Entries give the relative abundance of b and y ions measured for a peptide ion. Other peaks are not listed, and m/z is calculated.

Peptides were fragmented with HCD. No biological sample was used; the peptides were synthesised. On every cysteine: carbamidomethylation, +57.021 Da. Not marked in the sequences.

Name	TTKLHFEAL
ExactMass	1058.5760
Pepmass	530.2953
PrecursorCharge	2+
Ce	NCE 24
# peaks
132.102|247 y1; 203.103|181 b2; 203.139|256 y2; 332.182|42 y3; 364.708|66 b6^2; 429.229|531 b7^2
444.282|42 b4; 464.748|1000 b8^2; 479.250|67 y4; 479.771|127 y8^2; 581.341|218 b5; 616.309|105 y5
728.409|93 b6; 729.393|112 y6; 857.488|409 y7; 928.489|110 b8

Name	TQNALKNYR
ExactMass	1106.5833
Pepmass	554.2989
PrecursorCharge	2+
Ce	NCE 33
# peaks
175.119|133 y1; 230.114|454 b2; 338.182|64 y2; 344.156|123 b3; 382.724|53 y6^2; 415.194|110 b4
439.746|163 y7^2; 452.225|196 y3; 503.775|63 y8^2; 528.278|74 b5; 580.320|367 y4; 693.404|339 y5
764.441|325 y6; 878.484|1000 y7

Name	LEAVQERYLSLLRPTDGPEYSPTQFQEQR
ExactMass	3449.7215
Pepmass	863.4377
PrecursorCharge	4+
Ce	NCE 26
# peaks
175.119|70 y1; 243.134|145 b2; 303.178|110 y2; 314.171|50 b3; 354.177|18 y5^2; 413.239|13 b4
418.206|35 y6^2; 432.220|146 y3; 468.730|24 y7^2; 495.256|25 b8^2; 517.257|1000 y8^2; 560.279|192 y4
560.773|251 y9^2; 595.314|18 b10^2; 642.304|36 y10^2; 648.018|29 b17^3; 651.856|10 b11^2; 670.341|9 b6
680.369|9 b18^3; 707.347|370 y5; 723.383|85 b19^3; 755.352|16 y12^2; 777.737|24 b20^3; 786.449|123 b13^2
806.748|133 b21^3; 821.415|11 y21^3; 835.406|218 y6; 872.782|28 b23^3; 885.499|26 b15^2; 936.453|162 y7
943.013|240 b16^2; 964.491|39 b25^3; 971.523|229 b17^2; 989.505|26 b8; 1013.504|25 y25^3; 1033.506|722 y8
1046.526|21 y26^3; 1075.019|15 y18^2; 1084.571|824 b19^2; 1120.538|132 y9; 1166.103|318 b20^2; 1209.619|547 b21^2
1283.601|36 y10; 1308.669|21 b23^2; 1372.698|19 b24^2

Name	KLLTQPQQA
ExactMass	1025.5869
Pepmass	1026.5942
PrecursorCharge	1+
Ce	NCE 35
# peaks
218.114|170 y2; 242.186|50 b2; 346.172|74 y3; 355.270|154 b3; 443.225|1000 y4; 456.318|89 b4
571.283|74 y5; 584.377|619 b5; 672.331|23 y6; 681.429|49 b6; 785.415|23 y7; 809.488|100 b7
898.499|12 y8; 937.547|84 b8

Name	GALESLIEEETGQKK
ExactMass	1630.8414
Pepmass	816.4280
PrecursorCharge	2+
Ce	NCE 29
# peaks
129.066|28 b2; 147.113|103 y1; 242.150|481 b3; 275.208|140 y2; 371.193|206 b4; 403.266|37 y3
458.225|196 b5; 460.288|178 y4; 474.735|9 y8^2; 531.277|55 y9^2; 561.336|288 y5; 571.309|292 b6
587.819|61 y10^2; 631.335|304 y11^2; 684.393|114 b7; 690.378|217 y6; 695.857|257 y12^2; 752.399|265 y13^2
787.917|41 y14^2; 813.435|42 b8; 819.421|375 y7; 942.478|21 b9; 948.463|939 y8; 1061.547|1000 y9
1071.520|25 b10; 1172.568|8 b11; 1174.631|338 y10; 1261.663|579 y11; 1357.648|13 b13; 1390.706|223 y12
1485.743|7 b14; 1503.790|26 y13